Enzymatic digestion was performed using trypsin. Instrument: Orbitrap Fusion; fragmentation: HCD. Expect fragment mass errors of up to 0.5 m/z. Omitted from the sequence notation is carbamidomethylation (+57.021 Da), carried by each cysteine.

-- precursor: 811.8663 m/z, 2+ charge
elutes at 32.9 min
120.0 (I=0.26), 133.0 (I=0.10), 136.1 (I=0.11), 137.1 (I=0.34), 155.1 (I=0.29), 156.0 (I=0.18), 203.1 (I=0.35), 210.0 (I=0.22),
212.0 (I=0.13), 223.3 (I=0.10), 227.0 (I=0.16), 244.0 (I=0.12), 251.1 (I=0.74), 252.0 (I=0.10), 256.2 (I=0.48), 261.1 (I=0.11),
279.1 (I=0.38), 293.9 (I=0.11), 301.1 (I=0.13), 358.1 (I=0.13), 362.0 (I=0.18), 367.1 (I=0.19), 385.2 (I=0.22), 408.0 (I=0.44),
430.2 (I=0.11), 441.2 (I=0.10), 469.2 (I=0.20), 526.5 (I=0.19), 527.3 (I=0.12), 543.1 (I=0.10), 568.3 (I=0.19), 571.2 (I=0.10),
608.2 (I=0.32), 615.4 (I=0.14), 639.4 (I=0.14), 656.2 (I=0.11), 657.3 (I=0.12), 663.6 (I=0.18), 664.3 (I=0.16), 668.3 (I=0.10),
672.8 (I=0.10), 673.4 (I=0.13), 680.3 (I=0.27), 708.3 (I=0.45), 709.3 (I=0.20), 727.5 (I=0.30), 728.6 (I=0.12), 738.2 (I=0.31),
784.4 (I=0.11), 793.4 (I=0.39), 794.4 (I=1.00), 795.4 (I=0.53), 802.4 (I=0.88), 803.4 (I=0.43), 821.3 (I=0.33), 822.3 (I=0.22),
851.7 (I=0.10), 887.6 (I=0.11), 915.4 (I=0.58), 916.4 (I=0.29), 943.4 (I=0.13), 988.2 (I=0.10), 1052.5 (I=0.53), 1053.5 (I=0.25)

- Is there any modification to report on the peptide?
  Yes. What should be reported: a heavy SILAC label on K13.

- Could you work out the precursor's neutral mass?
  By the relation M = (m/z − 1.00728) × 2, M is 1621.718 Da.

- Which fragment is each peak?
  - 802.4: y7
- 251.1: a2
- 915.4: y8
- 1052.5: y9
- 256.2: y2
- 708.3: b5
- 408.0: b3
- 279.1: b2
- 137.1: y1-H2O
- 821.3: b6
- 608.2: y10 2+
- 738.2: y12 2+
- 155.1: y1
- 916.4: y8 isotope
- 680.3: a5
- 1053.5: y9 isotope
- 822.3: b6 isotope
- 385.2: y3
- 709.3: b5 isotope
- 136.1: immonium Y
- 261.1: b2-H2O
- 672.8: y11 2+
- 571.2: b4

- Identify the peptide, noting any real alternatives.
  {"FMEYHISNTDETK(+8.01)": "99%"}